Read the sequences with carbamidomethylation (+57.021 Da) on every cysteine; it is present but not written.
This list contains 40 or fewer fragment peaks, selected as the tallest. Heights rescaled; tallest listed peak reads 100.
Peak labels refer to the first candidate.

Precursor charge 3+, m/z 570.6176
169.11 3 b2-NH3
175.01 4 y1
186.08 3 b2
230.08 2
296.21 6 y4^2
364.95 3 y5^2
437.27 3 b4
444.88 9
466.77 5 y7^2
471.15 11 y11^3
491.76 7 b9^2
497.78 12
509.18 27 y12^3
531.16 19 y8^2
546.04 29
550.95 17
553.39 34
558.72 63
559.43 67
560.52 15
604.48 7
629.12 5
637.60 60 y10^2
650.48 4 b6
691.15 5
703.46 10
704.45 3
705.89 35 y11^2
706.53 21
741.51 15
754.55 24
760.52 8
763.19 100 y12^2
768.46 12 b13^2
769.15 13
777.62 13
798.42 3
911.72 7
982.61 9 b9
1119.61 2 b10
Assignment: GQNHNVQGFHPYRR
Confidence: 0.99
Modified residues: none
Formula: C74H108N28O20
Monoisotopic mass: 1708.8295 Da
Mass error: +0.9 ppm
Intensity explained: 45%
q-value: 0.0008
From protein: DAZ-associated protein 1 (DAZAP1, Q96EP5)
Species: Homo sapiens
Precursor neutral mass: 1708.831 Da

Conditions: Taxon: Homo sapiens. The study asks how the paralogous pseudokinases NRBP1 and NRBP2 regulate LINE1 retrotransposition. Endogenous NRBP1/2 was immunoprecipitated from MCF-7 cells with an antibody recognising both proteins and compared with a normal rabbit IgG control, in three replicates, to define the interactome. Conditions of this sample: strain: MCF-7; material: cells; extract: immunoprecipitate, in-gel trypsin digest. The digest was prepared with trypsin. Fragment m/z values are accurate only to about 0.5.